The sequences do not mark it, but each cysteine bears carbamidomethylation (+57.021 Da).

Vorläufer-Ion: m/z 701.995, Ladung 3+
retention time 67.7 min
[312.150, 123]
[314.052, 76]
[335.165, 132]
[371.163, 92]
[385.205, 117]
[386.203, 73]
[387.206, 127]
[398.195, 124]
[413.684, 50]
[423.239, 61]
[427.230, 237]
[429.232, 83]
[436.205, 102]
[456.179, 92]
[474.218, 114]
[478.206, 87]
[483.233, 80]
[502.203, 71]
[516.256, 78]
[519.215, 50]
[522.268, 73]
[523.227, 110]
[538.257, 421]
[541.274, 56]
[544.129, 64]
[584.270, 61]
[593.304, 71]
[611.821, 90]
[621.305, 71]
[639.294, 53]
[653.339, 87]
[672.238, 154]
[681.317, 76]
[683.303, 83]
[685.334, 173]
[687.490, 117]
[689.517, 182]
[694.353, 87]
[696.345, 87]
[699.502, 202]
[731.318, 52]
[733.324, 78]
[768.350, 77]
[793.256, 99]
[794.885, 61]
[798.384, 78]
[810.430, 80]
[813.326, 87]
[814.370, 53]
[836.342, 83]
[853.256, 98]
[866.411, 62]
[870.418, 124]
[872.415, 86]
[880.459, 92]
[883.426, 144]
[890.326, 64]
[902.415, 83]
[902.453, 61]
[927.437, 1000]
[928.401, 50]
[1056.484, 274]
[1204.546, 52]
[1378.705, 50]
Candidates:
- NALQNSSVSFEGGQFDTFR: 0.90
Modifications: none
Formula: C91H134N26O32
Calculated monoisotopic mass: 2102.9657 Da
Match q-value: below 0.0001
Protein: TonB-dependent receptor (Fjoh_3901, A5FD15)
Location: 222-240
Precursor neutral mass: 2102.963 Da
Residues the ladder does not order: N1-Q4, S6-F10, G13-Q14, T17-R19
Peak annotations: 398.195 is y6-H2O^2 | 423.239 is y3 | 427.230 is b4 | 538.257 is y4 | 541.274 is b5 | 685.334 is y5 | 870.418 is y7 | 883.426 is b9-H2O | 927.437 is y8 | 1056.484 is y9

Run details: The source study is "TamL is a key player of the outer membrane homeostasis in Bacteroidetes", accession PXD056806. This sample is of Flavobacterium johnsoniae origin. The sample: medium: CYE medium. The digesting enzyme was trypsin. The mass spectrometer was timsTOF Pro.